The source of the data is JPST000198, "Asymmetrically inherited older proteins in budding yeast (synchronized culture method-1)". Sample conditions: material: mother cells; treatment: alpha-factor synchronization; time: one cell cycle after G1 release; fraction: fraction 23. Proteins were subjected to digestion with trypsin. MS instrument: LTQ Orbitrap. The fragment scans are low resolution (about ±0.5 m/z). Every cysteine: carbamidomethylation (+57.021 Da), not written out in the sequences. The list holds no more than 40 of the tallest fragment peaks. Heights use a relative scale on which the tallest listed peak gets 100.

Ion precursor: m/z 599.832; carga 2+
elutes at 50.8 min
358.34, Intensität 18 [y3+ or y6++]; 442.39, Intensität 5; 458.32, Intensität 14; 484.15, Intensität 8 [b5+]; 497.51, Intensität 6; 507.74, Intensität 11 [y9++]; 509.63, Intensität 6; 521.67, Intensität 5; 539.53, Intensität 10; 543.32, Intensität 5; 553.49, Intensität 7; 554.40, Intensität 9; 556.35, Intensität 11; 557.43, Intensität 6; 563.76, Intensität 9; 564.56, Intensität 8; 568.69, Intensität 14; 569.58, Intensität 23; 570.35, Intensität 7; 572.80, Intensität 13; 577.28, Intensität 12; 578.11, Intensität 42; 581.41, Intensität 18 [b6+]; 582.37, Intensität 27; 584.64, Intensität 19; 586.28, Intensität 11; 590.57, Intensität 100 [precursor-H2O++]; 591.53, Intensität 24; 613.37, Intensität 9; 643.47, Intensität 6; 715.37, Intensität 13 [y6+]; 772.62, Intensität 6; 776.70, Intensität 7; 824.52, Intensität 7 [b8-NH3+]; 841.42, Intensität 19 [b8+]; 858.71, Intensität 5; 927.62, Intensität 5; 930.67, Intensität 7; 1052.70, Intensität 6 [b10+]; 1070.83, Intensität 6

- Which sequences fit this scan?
  AINANPFLPNK
Probability correct: 0.99
Competing matches: none in contention